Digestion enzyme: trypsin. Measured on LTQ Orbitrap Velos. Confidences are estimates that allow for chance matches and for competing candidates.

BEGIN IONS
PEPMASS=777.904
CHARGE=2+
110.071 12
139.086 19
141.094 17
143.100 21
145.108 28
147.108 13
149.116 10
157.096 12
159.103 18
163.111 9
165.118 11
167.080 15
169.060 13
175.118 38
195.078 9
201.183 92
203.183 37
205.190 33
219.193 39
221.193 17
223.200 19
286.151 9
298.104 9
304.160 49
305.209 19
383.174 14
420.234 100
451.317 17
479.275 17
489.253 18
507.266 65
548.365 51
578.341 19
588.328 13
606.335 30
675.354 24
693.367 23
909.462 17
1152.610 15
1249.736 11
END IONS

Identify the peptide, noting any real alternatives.
(itraq8)-DSVSFS(ph)PK(itraq8)
Estimated confidence: secure, 98%

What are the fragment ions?
451.317: y1 +K(itraq8)
548.365: y2 +P
420.234: b1 +(itraq8)-D
507.266: b2 +S
606.335: b3 +V
693.367: b4 +S
489.253: b2-H2O
588.328: b3-H2O
675.354: b4-H2O
909.462: b6-H3PO4
479.275: a2
578.341: a3
305.209: cleaved tag

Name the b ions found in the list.
b1, b2, b3 and b4.

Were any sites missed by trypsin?
Missed sites: 0.

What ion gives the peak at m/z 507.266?
mz=507.266; ion=b2; description=the first 2 residues (DS), charge 1+

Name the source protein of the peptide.
Uncharacterized protein (PTTT1_LOCUS32173, A0A8J9TR14), residues 248 to 255.